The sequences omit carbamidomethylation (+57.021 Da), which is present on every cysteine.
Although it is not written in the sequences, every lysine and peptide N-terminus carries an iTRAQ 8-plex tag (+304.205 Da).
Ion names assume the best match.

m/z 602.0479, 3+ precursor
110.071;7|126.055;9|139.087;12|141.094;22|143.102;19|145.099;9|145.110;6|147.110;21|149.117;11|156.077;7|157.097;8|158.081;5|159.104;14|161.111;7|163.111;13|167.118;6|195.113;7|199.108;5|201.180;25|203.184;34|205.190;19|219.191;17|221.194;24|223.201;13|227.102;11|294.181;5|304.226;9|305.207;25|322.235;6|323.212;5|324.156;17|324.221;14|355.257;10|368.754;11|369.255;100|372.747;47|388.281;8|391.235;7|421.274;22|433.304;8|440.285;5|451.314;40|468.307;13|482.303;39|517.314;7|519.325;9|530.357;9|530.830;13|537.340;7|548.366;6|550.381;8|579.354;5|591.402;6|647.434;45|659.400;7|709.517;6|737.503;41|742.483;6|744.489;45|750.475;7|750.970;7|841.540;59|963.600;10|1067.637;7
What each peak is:
- y1, 451.314
- y2, 550.381
- y3, 647.434
- y3^2+, 324.221
- y4, 744.489
- y4^2+, 372.747
- y5, 841.540
- y5^2+, 421.274
- y7, 1067.637
- b1, 737.503
- b1^2+, 369.255
- b3, 963.600
- b3^2+, 482.303
- b4^2+, 530.830
- b5^2+, 579.354
- y1-H2O, 433.304
- a1, 709.517
- int. PP-CO, 167.118
- int. PP, 195.113
- int. PE-CO, 199.108
- int. PE, 227.102
- int. PPV, 294.181
- int. PEP, 324.156
Peptide call: KPEPPPVK (prob. 99%)
Mods: only the fixed ones | Theoretical neutral mass: 1803.1386 Da | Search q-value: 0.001 | Protein: Titin (A0A480SN35) | Position in protein: 5542-5549 | Species: Sus scrofa | Observed mass: 1803.122 Da | Order not fixed by the main ion series: P2-E3

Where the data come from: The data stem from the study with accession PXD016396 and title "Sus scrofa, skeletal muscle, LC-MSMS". Sample: Sus scrofa domesticus. The sample: run type: fraction series; strain: Duroc x Landrace x Large White crossbred; material: longissimus dorsi skeletal muscle; multiplexed diets: control (1.31% lysine), lysine deficiency (0.83% lysine), lysine rescue, pooled reference; fraction: 12. The digestion used trypsin. Mass spectrometer: Orbitrap Fusion. Fragmentation method: HCD.